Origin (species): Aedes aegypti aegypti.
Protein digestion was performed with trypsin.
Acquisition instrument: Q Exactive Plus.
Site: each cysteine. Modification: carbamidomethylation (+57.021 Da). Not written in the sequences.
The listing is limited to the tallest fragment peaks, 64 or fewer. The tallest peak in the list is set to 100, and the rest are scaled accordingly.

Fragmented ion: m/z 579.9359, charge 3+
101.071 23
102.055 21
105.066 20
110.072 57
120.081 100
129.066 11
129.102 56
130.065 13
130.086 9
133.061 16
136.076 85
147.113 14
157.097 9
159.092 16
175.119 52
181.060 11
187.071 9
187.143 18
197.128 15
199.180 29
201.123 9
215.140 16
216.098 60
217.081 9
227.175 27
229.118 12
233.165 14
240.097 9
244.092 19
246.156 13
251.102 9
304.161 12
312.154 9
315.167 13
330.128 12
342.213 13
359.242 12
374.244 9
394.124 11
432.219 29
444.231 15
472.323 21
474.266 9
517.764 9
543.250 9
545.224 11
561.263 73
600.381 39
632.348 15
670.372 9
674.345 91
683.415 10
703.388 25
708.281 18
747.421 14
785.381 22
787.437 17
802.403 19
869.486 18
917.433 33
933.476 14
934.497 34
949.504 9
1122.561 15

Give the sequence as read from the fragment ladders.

From precursor m/z 579.9359 and charge 3+, the neutral mass comes to 1736.786 Da.

From the C-terminus, the y series, with water plus one proton (19.018) as its origin:
y1 175.119: +156.101 = R
y2 304.161: +129.042 = E
y3 432.219: +128.058 = Q
y4 561.263: +129.044 = E
y5 674.345: +113.082 = L/I
y6 802.403: +128.058 = Q
y7 917.433: +115.030 = D
From the last y ion to the whole peptide (MH+): 820.36 = an unread stretch

b series (read from the N-terminus; start 1.007, a proton):
b2 216.098: +215.091 = a gap that fits N + T, or Q + S (order open)
b3 315.167: +99.069 = V
b5 545.224: +230.057 = perhaps D + D
b6 708.281: +163.057 = Y

From b 708.281, y 917.433 and the neutral mass: 113.09 = L/I

What the steps support is [215.091]V[230.057]YLDQLEQER; they leave the rest open. L stands for leucine or isoleucine, which have the same mass.

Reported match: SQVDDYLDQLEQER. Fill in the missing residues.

- SQ: calculated 215.091, observed 215.091
- DD: calculated 230.054, observed 230.057
Whole peptide: calculated 1736.785 Da, measured 1736.786.

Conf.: 99%
Fragment matches: Imm-Q at 101.071; Imm-E at 102.055; Imm-Y at 136.076; y1 at 175.119; b2 at 216.098; y2 at 304.161; b3 at 315.167; int VDD at 330.128; int DDY at 394.124; y3 at 432.219; y4-H2O at 543.250; b5 at 545.224; y4 at 561.263; y5 at 674.345; b6 at 708.281; y6-NH3 at 785.381; y6 at 802.403; y7 at 917.433